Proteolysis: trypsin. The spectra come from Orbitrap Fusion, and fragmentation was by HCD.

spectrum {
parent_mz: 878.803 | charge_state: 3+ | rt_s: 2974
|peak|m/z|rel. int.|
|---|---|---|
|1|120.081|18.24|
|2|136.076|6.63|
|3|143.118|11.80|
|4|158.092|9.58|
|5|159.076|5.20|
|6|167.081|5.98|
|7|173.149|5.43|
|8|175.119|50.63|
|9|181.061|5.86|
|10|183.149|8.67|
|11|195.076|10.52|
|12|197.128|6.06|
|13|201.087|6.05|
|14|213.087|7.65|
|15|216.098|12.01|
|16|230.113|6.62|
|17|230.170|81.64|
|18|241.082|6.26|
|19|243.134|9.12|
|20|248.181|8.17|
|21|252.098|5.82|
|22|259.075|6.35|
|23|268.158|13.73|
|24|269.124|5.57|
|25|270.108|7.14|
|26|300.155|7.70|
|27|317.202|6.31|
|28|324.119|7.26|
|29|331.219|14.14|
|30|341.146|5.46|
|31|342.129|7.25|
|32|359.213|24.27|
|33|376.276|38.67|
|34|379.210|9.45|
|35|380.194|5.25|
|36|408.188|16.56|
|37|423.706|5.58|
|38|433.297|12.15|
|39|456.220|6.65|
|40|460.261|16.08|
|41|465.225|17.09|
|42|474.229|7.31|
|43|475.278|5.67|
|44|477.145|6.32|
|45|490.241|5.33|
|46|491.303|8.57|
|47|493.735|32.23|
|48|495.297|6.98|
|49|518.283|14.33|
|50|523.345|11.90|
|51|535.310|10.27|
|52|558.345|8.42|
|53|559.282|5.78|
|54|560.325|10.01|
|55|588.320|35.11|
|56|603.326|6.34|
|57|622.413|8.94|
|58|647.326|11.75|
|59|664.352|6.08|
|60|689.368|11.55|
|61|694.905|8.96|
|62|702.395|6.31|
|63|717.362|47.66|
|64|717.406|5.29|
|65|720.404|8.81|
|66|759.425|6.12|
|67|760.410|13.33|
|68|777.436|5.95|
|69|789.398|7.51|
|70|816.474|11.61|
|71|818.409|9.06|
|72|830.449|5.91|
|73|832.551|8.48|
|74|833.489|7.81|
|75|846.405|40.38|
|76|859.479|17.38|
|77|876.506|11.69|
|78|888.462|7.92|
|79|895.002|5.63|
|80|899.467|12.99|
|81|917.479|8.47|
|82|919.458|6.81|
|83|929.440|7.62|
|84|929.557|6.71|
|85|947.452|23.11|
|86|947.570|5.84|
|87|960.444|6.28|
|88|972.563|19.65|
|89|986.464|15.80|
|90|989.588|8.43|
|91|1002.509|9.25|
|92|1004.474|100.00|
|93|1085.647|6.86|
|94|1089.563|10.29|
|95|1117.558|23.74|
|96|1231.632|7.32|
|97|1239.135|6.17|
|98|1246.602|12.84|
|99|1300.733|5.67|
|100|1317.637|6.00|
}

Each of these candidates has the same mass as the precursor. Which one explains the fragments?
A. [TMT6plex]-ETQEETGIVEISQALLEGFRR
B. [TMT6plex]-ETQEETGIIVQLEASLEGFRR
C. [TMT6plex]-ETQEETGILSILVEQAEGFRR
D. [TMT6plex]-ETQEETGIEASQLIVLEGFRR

[TMT6plex]-ETQEETGIEASQLIVLEGFRR (D). b and y ion matches: 16 for A, 16 for B, 15 for C and 22 for D.

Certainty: 0.99
Assignments: 120.081 immonium F | 158.092 y1-NH3 | 159.076 int. TG | 175.119 y1 | 201.087 int. EA | 216.098 int. SQ | 230.113 int. TQ | 230.170 intact tag | 243.134 int. IE | 268.158 y4^2+ | 300.155 int. GIE | 331.219 y2 | 359.213 b1 | 460.261 b2 | 490.241 int. EGFR | 495.297 y8^2+ | 518.283 y4-NH3 | 535.310 y4 | 560.325 a3 | 588.320 b3 | 647.326 y5-NH3 | 664.352 y5 | 689.368 a4 | 694.905 y12^2+ | 717.362 b4 | 759.425 y13^2+ | 760.410 y6-NH3 | 777.436 y6 | 818.409 a5 | 846.405 b5 | 859.479 y7-NH3 | 876.506 y7 | 895.002 y16^2+ | 919.458 a6 | 929.440 b6-H2O | 947.452 b6 | 972.563 y8-NH3 | 986.464 b7-H2O | 989.588 y8 | 1004.474 b7 | 1085.647 y9-NH3 | 1089.563 a8 | 1117.558 b8 | 1246.602 b9 | 1300.733 y11-NH3 | 1317.637 b10